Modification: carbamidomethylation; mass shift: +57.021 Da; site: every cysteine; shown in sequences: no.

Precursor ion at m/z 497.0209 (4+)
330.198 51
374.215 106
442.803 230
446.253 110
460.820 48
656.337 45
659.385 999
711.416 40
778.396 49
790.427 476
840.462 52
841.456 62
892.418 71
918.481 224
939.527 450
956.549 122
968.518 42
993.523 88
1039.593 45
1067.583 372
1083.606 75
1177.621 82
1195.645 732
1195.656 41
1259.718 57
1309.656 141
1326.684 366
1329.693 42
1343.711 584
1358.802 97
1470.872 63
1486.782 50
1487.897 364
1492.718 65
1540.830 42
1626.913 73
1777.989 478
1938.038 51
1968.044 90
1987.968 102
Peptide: RKPDTIEVQQMK(hib)AQAR [90%]
Calculated mass: 1984.0524 Da
Explained intensity: 56%
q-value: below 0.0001
Observed mass: 1984.054 Da
Fragment matches: 374.215 (y3), 659.385 (y5), 330.198 (y5++), 790.427 (y6), 918.481 (y7), 711.416 (b6), 840.462 (b7), 939.527 (b8), 1067.583 (b9), 1195.645 (b10), 1326.684 (b11), 1540.830 (b12), 1309.656 (b11-NH3), 1039.593 (a9)

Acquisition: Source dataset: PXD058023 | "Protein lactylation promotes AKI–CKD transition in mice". Taxonomy: Mus musculus. Experimental condition: material: kidney. Protease used: trypsin. The spectra were recorded on timsTOF Pro. Where isotope peaks gave a fragment's charge, it was converted to its singly charged m/z.